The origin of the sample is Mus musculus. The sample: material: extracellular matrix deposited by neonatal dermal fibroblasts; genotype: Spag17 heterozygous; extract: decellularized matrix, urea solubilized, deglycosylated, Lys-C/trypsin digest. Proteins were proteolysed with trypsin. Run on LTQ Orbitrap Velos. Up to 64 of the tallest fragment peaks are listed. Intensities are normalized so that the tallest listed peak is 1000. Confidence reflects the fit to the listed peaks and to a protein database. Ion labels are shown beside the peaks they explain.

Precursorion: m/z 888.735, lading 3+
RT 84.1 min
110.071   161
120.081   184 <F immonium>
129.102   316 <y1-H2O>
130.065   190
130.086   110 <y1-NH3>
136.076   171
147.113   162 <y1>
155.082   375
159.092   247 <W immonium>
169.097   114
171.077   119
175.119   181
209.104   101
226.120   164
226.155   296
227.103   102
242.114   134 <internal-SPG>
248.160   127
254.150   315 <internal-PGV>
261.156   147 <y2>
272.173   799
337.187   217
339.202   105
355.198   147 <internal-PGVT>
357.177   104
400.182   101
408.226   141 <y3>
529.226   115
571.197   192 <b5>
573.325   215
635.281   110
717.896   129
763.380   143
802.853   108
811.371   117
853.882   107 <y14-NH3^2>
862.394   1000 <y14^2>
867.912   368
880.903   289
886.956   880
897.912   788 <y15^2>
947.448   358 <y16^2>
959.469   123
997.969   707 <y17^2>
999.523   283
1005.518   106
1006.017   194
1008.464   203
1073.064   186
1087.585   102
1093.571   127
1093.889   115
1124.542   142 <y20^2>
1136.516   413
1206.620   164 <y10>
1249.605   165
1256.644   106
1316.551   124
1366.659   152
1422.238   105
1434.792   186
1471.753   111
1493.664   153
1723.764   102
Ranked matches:
- C[Pyro-carbamidomethyl]WSPGVTVAPEMC[Carbamidomethyl]PIRSTEDFNK (more likely than not)
Measured neutral mass: 2663.183 Da